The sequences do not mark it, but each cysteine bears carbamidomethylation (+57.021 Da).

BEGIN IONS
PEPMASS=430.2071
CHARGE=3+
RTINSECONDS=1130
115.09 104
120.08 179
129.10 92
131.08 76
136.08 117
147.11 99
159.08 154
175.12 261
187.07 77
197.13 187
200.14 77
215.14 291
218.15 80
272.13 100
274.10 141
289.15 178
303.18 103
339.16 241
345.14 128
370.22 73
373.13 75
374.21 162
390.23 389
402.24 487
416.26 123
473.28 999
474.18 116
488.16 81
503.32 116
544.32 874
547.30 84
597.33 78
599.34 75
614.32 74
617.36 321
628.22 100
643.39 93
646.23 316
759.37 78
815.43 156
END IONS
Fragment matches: {"y4": 473.28, "y5": 544.32, "y3": 402.24, "b7": 646.23, "y1": 175.12, "y2": 289.15, "y8": 815.43, "b2": 159.08, "b3": 274.10, "b4": 345.14, "b5": 474.18, "y2-NH3": 272.13, "b7-H2O": 628.22, "y6": 643.39, "internal DA": 187.07, "a2": 131.08, "internal DAEG": 373.13}
Match: ASDAEGDVAALNR (0.99)
PTMs: none; Chemical formula: C51H85N17O22; Theoretical neutral mass: 1287.6055 Da; Error: -4.7 ppm; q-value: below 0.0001; Neutral mass: 1287.599 Da

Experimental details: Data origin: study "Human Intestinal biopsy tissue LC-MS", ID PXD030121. The sample material stems from Homo sapiens. Enzyme: trypsin. How were the spectra acquired? On Orbitrap Exploris 480, using HCD.